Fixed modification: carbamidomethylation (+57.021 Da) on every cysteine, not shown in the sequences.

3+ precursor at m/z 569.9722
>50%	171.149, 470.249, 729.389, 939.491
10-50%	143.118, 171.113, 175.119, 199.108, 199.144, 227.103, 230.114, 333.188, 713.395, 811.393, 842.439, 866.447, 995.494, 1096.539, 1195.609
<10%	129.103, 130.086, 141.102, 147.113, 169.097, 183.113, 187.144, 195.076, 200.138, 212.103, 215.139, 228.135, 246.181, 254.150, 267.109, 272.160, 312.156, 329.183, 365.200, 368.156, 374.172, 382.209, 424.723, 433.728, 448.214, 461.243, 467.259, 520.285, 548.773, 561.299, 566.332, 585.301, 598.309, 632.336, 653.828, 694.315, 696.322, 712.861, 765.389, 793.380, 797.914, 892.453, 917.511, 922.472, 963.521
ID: IGITQVTEHPALDSAR
Estimated probability: 99%
Also possible: nothing close
Monoisotopic mass: 1706.8951 Da | Precursor mass error: -0.2 ppm | Cleavages seen: 13 of 15 | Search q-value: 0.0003 | Measured neutral mass: 1706.895 Da
Fragment matches: y7 729.39, y3 333.19, y10 1096.54, y8 866.45, b2 171.11, a2 143.12, y9 995.49, y11 1195.61, y1 175.12, y6 632.34, y5 561.30, y8^2 433.73, internal-GIT 272.16, y4 448.21, y13^2 712.86, y12-17^2 653.83, internal-TEH 368.16, y7^2 365.20, y11^2 598.31, internal-TQV 329.18, y10^2 548.77, internal-GIT-18 254.15, y8-18^2 424.72, y15^2 797.91

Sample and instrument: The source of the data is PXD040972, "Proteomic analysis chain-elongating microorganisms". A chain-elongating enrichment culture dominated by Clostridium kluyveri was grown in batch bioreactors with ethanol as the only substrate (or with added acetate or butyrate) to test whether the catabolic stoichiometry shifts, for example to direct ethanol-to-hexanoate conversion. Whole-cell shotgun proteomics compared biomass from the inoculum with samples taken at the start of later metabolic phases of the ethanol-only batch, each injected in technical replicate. Experimental condition: organism: Clostridium kluyveri-dominated enrichment culture; material: cell pellet; medium: mineral medium. The digest was prepared with trypsin. The measurements used Q Exactive as the mass spectrometer and HCD for fragmentation.